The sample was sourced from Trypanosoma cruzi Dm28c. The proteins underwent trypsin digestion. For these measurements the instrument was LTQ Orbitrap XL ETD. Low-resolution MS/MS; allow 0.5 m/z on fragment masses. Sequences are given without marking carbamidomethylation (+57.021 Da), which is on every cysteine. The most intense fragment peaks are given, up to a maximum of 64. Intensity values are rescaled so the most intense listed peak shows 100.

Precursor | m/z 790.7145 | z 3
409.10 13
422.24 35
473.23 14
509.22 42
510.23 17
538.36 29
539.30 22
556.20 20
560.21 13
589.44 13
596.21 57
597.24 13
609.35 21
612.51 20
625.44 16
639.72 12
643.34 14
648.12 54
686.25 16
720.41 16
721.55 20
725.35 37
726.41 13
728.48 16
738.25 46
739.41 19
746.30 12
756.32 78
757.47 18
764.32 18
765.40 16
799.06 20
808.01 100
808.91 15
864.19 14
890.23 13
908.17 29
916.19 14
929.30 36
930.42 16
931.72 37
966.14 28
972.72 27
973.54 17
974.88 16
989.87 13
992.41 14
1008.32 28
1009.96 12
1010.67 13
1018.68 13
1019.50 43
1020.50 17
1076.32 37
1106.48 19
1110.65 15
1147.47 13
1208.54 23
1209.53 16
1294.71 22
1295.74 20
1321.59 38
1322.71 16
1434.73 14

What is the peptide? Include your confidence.
ELLAESIPQEIAFFGESSSCR
Certainty: 99%
Runners-up: nothing close

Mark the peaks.
y14 2+ 808.01
b7 756.32
y5 596.21
b12 2+ 648.12
y4 509.22
y9 1076.32
b17 2+ 931.72
y6 725.35
y8 929.30
y3 422.24
y16 2+ 908.17
b5-H2O 538.36
b18-H2O 2+ 966.14
y18 2+ 1008.32
y17 2+ 972.72
b12 1294.71
b12 iso1 1295.74
b5 556.20
b13 2+ 721.55
b11 2+ 612.51
y7-H2O 764.32
b7 iso1 757.47
y4 iso1 510.23
y8 iso1 930.42
b18 2+ 974.88
b10 1110.65
b6 643.34
b19 2+ 1018.68
y5 iso1 597.24
y10 1147.47
y6 iso1 726.41

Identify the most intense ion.
The ion y14 2+ gives the peak at m/z 808.01; it corresponds to the last 14 residues (PQEIAFFGESSSCR), charge 2+.

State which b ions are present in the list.
b5, b6, b7, b10, b11, b12, b13, b17, b18 and b19.

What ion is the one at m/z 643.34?
The peak at m/z 643.34 is assigned to b6, which represents the first 6 residues (ELLAES), charge 1+.

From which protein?
3-methylcrotonyl-CoA carboxylase (TCDM_09279, V5BA95), residues 355 to 375.